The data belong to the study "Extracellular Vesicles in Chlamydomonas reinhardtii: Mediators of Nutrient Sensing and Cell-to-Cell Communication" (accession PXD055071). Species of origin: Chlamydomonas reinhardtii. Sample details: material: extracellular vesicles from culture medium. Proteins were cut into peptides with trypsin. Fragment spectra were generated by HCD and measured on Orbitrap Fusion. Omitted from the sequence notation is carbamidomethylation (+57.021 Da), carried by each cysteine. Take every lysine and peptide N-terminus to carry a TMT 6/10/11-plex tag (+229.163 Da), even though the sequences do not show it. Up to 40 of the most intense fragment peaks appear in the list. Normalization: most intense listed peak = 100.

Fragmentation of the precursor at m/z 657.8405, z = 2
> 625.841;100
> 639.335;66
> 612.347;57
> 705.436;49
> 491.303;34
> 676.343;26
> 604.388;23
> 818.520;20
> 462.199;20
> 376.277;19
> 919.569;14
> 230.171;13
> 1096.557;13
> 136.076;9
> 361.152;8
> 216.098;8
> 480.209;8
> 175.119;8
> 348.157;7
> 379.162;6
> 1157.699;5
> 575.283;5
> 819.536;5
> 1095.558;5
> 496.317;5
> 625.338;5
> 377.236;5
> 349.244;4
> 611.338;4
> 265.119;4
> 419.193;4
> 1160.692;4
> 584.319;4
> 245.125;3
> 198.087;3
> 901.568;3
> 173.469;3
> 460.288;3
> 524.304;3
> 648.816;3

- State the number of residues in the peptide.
  It has 9 residues.

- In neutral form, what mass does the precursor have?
  1313.666 Da, where the mass equals 2 times (m/z − 1.00728).

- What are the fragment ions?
  175.119,y1 +R
676.343,y6
377.236,b1 +F
524.304,b2 +F
639.335,b3 +D
245.125,y2-NH3
612.347,y6-CH4SO
349.244,a1
496.317,a2
611.338,a3
625.841,parent-CH4SO²⁺
230.171,cleaved tag

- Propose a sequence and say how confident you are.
  FFDPM[+15.9949]GLSR - 0.99

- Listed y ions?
  y1 and y6.

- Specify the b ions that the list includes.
  b1, b2 and b3.

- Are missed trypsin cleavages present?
  No site was missed.